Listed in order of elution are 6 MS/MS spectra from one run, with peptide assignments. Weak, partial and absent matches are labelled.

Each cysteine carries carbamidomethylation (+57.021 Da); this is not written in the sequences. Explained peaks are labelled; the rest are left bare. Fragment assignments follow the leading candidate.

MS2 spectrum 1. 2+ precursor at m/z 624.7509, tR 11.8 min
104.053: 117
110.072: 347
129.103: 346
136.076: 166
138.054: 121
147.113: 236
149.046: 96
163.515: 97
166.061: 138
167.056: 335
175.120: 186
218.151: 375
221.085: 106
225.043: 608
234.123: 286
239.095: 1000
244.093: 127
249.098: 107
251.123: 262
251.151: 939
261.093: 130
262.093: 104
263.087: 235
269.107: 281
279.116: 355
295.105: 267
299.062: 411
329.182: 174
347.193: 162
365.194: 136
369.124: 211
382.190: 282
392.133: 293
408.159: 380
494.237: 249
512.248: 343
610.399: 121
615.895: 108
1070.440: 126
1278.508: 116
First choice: not identified

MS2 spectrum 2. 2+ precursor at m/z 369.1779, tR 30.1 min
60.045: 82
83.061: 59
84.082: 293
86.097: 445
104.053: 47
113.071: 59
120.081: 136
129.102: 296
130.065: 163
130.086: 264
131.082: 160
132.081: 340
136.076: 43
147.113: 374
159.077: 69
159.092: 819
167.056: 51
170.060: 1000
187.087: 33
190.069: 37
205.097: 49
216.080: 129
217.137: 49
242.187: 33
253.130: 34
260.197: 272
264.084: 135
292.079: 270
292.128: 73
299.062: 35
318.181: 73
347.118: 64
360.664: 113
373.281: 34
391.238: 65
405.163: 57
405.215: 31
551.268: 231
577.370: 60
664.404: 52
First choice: unknown

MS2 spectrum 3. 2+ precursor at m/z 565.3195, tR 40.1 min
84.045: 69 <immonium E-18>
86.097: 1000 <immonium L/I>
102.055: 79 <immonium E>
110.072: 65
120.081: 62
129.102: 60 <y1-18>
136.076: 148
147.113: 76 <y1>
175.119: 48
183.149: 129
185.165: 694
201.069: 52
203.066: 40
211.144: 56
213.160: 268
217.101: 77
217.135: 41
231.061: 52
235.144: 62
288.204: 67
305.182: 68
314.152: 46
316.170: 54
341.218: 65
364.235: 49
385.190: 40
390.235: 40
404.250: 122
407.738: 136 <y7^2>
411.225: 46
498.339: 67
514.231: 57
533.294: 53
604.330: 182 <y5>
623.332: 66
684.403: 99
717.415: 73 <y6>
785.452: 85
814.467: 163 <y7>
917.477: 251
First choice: SNLPLTEINK with an M+1 precursor
Confidence: 45%
Other candidates: YVNLGIEPPK - 10%
More than one peptide fits the precursor and some of the fragments.

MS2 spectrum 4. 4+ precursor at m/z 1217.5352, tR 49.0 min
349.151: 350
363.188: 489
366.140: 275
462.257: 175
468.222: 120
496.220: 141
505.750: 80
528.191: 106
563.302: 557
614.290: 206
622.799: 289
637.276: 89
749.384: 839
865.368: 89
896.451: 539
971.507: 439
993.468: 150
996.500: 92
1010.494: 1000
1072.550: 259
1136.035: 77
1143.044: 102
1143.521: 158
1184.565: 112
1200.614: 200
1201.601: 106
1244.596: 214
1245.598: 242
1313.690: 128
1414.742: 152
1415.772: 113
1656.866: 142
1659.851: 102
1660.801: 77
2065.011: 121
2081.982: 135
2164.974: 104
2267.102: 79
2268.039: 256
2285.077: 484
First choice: not identified

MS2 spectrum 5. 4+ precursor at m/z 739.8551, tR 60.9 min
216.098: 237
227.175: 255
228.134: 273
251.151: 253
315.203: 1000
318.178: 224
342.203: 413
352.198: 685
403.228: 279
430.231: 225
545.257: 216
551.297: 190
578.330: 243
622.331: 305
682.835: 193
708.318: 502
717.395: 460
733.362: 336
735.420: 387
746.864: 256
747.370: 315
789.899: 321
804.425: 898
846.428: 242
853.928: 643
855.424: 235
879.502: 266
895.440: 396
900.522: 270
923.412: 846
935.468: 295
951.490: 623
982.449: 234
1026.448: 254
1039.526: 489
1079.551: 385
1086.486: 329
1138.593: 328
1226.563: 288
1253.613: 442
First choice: not identified
Several fragments fit a peptide of similar m/z: ILDVCSTIFLNGK, 2+, precursor 740.40. Ions: 227.175 = b2, 318.178 = y3, 342.203 = b3, 578.330 = y5, 1039.526 = y9, 1138.593 = y10, 1253.613 = y11

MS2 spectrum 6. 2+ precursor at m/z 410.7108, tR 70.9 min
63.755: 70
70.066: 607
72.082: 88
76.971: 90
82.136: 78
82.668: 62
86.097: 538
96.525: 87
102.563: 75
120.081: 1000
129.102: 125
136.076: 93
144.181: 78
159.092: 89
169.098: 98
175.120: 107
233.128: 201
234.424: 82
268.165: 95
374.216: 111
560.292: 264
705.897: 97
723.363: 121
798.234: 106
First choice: no confident match

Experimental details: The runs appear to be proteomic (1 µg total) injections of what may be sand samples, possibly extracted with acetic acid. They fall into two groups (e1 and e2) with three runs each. Proteins were digested with trypsin. How were the ions fragmented? By HCD.